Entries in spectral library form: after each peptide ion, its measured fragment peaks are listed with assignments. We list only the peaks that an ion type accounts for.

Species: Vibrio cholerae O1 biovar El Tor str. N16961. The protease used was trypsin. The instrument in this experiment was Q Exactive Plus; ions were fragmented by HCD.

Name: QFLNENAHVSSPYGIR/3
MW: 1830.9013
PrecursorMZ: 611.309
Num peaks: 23
101.071 64 a1
102.055 13 imm(E)
110.071 56 imm(H)
120.080 97 imm(F)
136.075 40 imm(Y)
175.118 29 y1
248.137 16 a2
258.122 11 b2-H2O
468.718 12 b8-H2O++
508.275 14 y9++
605.341 24 y5
605.638 5 parent-NH3+++
656.326 9 y12-H2O++
692.370 17 y6
713.837 9 y13-NH3++
722.361 12 y13++
728.335 11 b6-H2O
770.370 10 y14-NH3++
778.899 14 y14++
779.402 100 y7
799.368 25 b7-H2O
878.472 56 y8
1015.524 23 y9
Match confidence: secure, 99%

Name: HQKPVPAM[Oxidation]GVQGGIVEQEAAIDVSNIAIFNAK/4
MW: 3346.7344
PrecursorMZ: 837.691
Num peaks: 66
101.071 12 imm(Q)
102.055 34 imm(E)
110.071 9 imm(H)
120.080 43 imm(F)
129.102 25 y1-H2O
130.085 8 y1-NH3
143.081 6 internal AA
147.112 24 y1
157.133 11 internal AI-CO
171.111 7 internal GI
185.128 20 internal AI
185.164 12 internal IV-CO
187.107 9 internal VS
197.128 6 internal PV
200.137 8 y2-H2O
201.085 6 internal EA
201.123 10 y2-NH3
213.159 7 internal IV
215.102 7 internal DV
218.149 29 y2
228.132 8 internal VQ
229.117 33 internal VE
230.112 6 internal EQ-CO
240.097 40 internal EQ-H2O
258.107 64 internal EQ
266.123 8 b2
300.154 24 internal AID
301.151 7 internal VSN
315.165 19 y3-NH3
329.145 10 internal QEA
332.190 53 y3
357.177 21 internal VEQ
369.138 9 internal EQE-H2O
386.202 9 internal SNIA
387.148 23 internal EQE
462.237 9 y4-NH3
479.259 95 y4
486.217 7 internal VEQE
590.341 38 b5
592.338 48 y5
595.311 11 b11++
634.654 9 b18+++
652.326 32 b13++
663.380 100 y6
708.869 67 b14++
709.372 68 b14++ iso1
758.404 89 b15++
776.464 23 y7
822.928 60 b16++
886.961 10 b17++
887.453 25 b8-H2O
890.510 35 y8
951.472 11 b18++
951.974 20 b18++ iso1
977.535 88 y9
986.992 23 b19++
1022.515 55 b20++
1076.605 43 y10
1136.560 21 b22++
1137.071 38 b22++ iso1
1191.633 97 y11
1286.637 9 b25++
1304.723 45 y12
1375.744 20 y13
1416.722 9 b14
1446.784 10 y14
Match confidence: secure, 99%

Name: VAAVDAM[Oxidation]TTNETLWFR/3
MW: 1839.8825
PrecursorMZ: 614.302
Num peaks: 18
102.055 48 imm(E)
120.080 50 imm(F)
143.117 100 a2
159.091 7 imm(W)
171.112 98 b2
175.118 35 y1
242.149 92 b3
286.139 22 internal AVD
322.186 38 y2
357.175 8 internal AAVD
508.266 75 y3
527.285 11 b6
621.354 46 y4
722.399 66 y5
851.434 39 y6
947.455 11 y7-H2O
965.474 56 y7
1066.529 22 y8
Match confidence: secure, 99%

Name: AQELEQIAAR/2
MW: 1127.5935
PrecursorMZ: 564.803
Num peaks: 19
101.071 28 imm(Q)
102.055 17 imm(E)
158.092 8 y1-NH3
175.118 58 y1
183.076 38 b2-NH3
200.102 53 b2
246.155 9 y2
312.118 9 b3-NH3
317.192 17 y3
329.145 22 b3
353.180 10 internal QEL-H2O
371.192 8 internal QEL
430.276 13 y4
558.334 30 y5
687.377 57 y6
800.458 55 y7
911.485 12 y8-H2O
929.502 100 y8
1040.527 9 y9-NH3
Match confidence: secure, 99%

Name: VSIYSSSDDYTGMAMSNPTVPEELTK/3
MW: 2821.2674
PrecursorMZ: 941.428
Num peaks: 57
104.053 18 imm(M)
129.102 2 y1-H2O
136.076 9 imm(Y)
147.113 3 y1
159.113 2 a2
171.112 2 internal PT-CO
173.128 2 internal SI-CO
175.090 2 internal MA-CO
181.097 6 internal PT-H2O
187.107 5 b2
189.069 1 internal GM
199.107 4 internal PT
201.123 2 internal SI
202.083 2 internal SN
203.085 3 internal MA
227.102 3 internal PE
248.160 4 y2
249.160 3 internal IY-CO
251.102 2 internal YS
260.106 1 internal GMA
272.106 2 internal TGM-H2O
277.155 1 internal IY
280.165 4 internal PTV-H2O
282.181 16 b3-H2O
290.117 2 internal TGM
298.175 2 internal PTV
300.191 7 b3
333.122 1 internal MSN
356.144 6 internal PEE
358.694 2 y6++
361.244 4 y3
364.188 3 internal SIY
435.259 4 a4
463.256 3 b4
469.229 7 internal PEEL
490.287 6 y4
507.280 11 y9++
532.276 2 b5-H2O
570.277 4 internal PEELT
653.315 1 internal PTVPEE
698.373 4 y6-H2O
716.382 100 y6
815.451 11 y7
916.499 8 y8
954.407 3 b9
995.544 4 y9-H2O
1013.551 52 y9
1117.467 2 b10
1127.595 8 y10
1214.626 10 y11
1257.527 5 b12-H2O
1275.536 8 b12
1345.666 4 y12
1406.577 2 b13
1416.708 2 y13
1459.615 1 b14-H2O
1477.618 2 b14
Match confidence: secure, 99%

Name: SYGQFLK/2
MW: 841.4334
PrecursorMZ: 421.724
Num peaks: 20
101.071 2 imm(Q)
120.080 9 imm(F)
129.102 26 y1-H2O
130.086 8 y1-NH3
136.075 34 imm(Y)
147.112 17 y1
158.092 7 internal GQ-CO
186.087 16 internal GQ
223.107 100 a2
251.102 7 b2
260.196 11 y2
276.136 1 internal QF
333.154 24 internal GQF
349.148 1 internal YGQ
407.264 14 y3
446.238 2 internal GQFL
518.301 2 y4-NH3
535.326 2 y4
592.344 62 y5
755.404 6 y6
Match confidence: secure, 99%